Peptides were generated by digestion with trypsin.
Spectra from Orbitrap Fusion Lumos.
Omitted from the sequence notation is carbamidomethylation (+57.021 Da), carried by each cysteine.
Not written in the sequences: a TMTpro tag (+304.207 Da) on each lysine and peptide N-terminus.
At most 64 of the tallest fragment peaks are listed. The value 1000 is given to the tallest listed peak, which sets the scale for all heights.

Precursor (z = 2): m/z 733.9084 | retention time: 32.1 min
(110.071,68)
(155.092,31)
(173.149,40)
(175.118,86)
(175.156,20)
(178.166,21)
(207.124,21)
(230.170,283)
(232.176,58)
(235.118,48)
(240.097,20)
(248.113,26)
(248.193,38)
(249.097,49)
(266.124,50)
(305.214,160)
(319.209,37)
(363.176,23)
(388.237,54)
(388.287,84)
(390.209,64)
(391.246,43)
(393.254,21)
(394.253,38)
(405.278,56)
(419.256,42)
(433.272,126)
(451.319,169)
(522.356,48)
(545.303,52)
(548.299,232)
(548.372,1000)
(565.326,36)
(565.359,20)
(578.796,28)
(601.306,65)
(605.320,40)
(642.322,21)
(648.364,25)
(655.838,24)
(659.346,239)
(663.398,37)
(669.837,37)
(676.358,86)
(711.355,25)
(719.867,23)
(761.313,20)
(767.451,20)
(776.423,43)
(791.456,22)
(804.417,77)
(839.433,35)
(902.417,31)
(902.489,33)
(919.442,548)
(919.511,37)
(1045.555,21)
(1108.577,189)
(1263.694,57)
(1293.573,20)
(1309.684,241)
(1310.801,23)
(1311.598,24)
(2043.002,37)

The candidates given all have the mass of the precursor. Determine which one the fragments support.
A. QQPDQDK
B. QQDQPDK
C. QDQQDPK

C (QDQQDPK). For the b and y ions, the match counts are 2 for A, 6 for B and 10 for C.

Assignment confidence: 0.99
Ion assignments: 305.214 (cleaved tag), 405.278 (a_1), 433.272 (b_1), 451.319 (y_1), 548.299 (b_2), 548.372 (y_2), 648.364 (a_3), 663.398 (y_3), 676.358 (b_3), 776.423 (a_4), 791.456 (y_4), 804.417 (b_4), 902.417 (b_5-NH3), 902.489 (y_5-NH3), 919.442 (b_5), 919.511 (y_5)